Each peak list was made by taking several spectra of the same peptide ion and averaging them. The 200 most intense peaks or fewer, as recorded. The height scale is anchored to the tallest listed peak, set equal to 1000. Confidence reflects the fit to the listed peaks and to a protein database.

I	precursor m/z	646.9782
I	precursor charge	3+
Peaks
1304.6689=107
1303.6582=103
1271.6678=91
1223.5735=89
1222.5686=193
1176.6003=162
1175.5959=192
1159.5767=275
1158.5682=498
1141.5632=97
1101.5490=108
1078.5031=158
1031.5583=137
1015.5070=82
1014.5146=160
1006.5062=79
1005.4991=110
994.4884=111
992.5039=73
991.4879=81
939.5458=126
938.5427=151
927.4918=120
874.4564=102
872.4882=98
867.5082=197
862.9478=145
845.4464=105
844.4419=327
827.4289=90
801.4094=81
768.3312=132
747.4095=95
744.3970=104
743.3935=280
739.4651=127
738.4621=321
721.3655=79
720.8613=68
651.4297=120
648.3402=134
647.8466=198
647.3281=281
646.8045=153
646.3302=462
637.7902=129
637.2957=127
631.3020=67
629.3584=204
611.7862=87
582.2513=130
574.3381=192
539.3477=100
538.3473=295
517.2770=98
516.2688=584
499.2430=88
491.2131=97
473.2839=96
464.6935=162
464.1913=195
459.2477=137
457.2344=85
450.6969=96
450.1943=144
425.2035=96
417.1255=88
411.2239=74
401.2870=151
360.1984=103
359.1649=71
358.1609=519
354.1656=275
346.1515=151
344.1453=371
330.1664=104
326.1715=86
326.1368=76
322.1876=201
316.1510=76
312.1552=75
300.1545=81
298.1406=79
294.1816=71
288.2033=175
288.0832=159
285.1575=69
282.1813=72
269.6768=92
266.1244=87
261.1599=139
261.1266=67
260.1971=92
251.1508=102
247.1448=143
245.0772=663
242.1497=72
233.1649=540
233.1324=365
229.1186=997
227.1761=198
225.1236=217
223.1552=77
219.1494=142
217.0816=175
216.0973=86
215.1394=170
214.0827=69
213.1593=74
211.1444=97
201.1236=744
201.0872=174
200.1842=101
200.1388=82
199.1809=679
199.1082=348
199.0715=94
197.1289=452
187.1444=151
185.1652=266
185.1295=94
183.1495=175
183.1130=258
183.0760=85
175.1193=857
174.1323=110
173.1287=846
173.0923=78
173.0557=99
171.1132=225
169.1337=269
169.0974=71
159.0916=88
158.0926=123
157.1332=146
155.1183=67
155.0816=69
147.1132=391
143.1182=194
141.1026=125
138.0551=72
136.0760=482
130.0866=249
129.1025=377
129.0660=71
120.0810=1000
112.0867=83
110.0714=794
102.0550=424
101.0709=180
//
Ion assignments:
102.0550,imm(E)
110.0714,imm(H)
112.0867,imm(R-NH3)
120.0810,imm(F)
158.0926,y1-NH3
175.1193,y1
201.1236,a2
229.1186,b2
285.1575,internal-NIG
322.1876,y2
326.1368,internal-DEV-H2O
330.1664,a3
344.1453,internal-DEV
358.1609,b3
359.1649,b3 isotope
457.2344,b4
459.2477,y3
491.2131,internal-DEVF
499.2430,y4-NH3
516.2688,y4
517.2770,y4 isotope
611.7862,y11^2+
629.3584,y5
743.3935,y6
744.3970,y6 isotope
827.4289,y7-NH3
844.4419,y7
845.4464,y7 isotope
1078.5031,y9
1222.5686,y11
1223.5735,y11 isotope
Possible peptides:
#1 IDEVFIGSCMTNIGHFR - 0.99
Modified residues: none
Chemical formula: C85H131N23O25S2
Monoisotopic mass: 1937.9128 Da
Share of listed intensity explained: 31%
Bond coverage: 12 of 16
Organism: Escherichia coli

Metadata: The sample material stems from Escherichia coli. Fragmentation technique: HCD.